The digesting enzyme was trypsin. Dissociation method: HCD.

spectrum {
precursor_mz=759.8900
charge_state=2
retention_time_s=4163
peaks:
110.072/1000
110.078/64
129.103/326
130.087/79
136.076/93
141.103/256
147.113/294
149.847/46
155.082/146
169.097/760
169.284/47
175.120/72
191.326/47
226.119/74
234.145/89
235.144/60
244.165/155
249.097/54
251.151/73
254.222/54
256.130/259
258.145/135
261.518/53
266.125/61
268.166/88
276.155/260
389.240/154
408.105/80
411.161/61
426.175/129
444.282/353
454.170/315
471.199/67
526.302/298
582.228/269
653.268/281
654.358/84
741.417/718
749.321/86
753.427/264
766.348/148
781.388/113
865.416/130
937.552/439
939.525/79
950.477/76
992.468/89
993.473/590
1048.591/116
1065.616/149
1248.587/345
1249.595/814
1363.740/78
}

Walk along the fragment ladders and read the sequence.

The precursor has m/z 759.8900 and charge 2+, which gives a neutral mass of 1517.765 Da.

y ions: C-terminus first, starting mass water plus a proton (19.018):
y1 147.113: +128.095 = K
y2 276.155: +129.042 = E
y3 389.240: +113.085 = L/I
y4 526.302: +137.062 = H
y5 654.358: +128.056 = Q
y6 753.427: +99.069 = V
y8 937.552: +184.125 = a gap consistent with A + L/I
y9 1065.616: +128.064 = Q
The whole peptide (MH+) lies 453.16 above the last y ion, matching an unresolved gap

For the b series, read from the N-terminus and start from a proton (1.007):
b 454.170: +453.163 = an unresolved gap
b 582.228: +128.058 = Q
b 653.268: +71.040 = A
b 766.348: +113.080 = L/I
b 865.416: +99.068 = V
b 993.473: +128.057 = Q

Together the steps give [gap 453.163]QALVQHLEK, with each open stretch written as its mass. I and L are not distinguished.

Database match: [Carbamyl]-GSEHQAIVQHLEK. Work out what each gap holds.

453.163 = [Carbamyl]-GSEH (calculated 453.161)
Its calculated mass is 1517.759 Da, and the precursor gives 1517.765.

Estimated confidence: 99%
Peak labels:
110.072  Imm-H
993.473  b9
937.552  y8
129.103  y1-H2O
454.170  b4
526.302  y4
147.113  y1
653.268  b6
582.228  b5
753.427  y6
276.155  y2
389.240  y3
1065.616  y9
766.348  b7
258.145  y2-H2O
865.416  b8
426.175  a4
1048.591  y9-NH3
749.321  b7-NH3
654.358  y5
130.087  y1-NH3
251.151  HL internal
266.125  HQ internal